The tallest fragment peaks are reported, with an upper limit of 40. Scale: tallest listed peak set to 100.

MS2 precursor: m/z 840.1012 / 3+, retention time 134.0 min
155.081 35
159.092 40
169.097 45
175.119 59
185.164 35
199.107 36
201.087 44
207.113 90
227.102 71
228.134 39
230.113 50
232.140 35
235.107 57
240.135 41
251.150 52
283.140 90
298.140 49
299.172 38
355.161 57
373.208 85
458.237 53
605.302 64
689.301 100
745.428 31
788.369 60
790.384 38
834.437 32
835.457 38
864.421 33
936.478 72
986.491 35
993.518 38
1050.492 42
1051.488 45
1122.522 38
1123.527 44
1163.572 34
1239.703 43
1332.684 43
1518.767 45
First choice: IEKPAAVEAFDAILDASDGIM(ox)VAR
Confidence: low, 60%
Alternative assignments: none in contention
Peaks accounted for:
* 175.12 = y1
* 864.42 = y8
* 1050.49 = y10
* 1163.57 = y11
* 986.49 = y10-CH4SO
* 834.44 = precursor-NH3 3+
* 1051.49 = y10 13C

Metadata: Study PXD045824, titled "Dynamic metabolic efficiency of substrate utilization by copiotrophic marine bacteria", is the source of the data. Species in the dataset: Alteromonas macleodii and Ruegeria pomeroyi DSS-3. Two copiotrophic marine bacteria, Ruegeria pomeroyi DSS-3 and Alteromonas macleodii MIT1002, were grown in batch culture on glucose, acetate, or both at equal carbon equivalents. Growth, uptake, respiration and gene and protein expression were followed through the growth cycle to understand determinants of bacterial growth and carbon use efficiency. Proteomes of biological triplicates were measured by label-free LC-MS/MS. Sample details: strain: DSS-3; material: cells; medium: glucose + acetate. The peptides come from proteins digested with trypsin. Which instrument? Orbitrap Fusion.